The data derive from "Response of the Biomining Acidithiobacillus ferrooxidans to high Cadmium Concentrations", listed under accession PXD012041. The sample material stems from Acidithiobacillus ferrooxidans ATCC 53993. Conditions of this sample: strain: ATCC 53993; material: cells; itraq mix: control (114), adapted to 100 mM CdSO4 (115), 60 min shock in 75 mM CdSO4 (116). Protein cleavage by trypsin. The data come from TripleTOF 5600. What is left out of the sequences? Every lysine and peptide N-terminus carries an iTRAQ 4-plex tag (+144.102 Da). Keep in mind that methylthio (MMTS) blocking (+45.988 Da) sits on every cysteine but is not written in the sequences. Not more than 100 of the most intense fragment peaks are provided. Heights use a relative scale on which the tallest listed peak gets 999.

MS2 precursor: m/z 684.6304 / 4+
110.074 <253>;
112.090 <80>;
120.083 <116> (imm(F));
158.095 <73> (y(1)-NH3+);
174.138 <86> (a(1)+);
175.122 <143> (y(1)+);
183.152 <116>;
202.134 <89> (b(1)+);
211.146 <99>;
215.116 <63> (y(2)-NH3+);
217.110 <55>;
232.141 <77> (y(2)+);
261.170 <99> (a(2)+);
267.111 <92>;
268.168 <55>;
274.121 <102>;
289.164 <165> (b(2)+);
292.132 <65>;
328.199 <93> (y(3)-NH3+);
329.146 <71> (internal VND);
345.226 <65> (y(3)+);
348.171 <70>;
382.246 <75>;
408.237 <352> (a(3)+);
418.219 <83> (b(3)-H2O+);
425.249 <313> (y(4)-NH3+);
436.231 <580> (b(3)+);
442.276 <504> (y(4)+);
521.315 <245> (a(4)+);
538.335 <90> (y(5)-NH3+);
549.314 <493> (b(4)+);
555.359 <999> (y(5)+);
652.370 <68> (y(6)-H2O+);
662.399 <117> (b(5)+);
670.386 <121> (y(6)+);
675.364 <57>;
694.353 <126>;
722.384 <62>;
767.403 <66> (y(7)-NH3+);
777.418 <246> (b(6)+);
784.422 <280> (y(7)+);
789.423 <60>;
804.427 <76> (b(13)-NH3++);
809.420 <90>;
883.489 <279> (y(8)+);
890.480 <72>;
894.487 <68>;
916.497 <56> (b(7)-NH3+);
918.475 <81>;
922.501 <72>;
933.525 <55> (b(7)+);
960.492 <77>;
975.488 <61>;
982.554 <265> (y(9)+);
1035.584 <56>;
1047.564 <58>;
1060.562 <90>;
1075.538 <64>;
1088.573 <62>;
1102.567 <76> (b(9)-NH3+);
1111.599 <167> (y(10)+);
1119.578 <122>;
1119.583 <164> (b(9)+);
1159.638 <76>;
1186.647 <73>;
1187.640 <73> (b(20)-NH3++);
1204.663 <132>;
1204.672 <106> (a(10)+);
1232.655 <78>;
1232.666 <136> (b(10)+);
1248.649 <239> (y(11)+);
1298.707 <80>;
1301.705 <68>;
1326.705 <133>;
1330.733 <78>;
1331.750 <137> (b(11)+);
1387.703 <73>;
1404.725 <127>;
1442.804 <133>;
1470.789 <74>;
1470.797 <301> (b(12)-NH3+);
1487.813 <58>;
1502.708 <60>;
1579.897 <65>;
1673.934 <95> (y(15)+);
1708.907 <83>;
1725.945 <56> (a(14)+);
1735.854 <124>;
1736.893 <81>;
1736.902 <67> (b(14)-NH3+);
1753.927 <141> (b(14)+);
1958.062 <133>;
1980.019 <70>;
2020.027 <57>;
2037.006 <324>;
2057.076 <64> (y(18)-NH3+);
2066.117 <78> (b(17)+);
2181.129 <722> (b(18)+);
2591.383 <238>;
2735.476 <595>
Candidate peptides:
1. GSFLIDREGIVRHEVVNDLPLGR | 99%
Elemental formula: C118[13C]3H199N36[15N]O35
Theoretical neutral mass: 2734.5000 Da
Error: -2.8 ppm
Matched intensity: 63%
From protein: Thioredoxin peroxidase (DN052_02080, A0A2W1KHJ0)
Position in protein: 127-149
Species: Acidithiobacillus ferrooxidans
Order taken from the database: none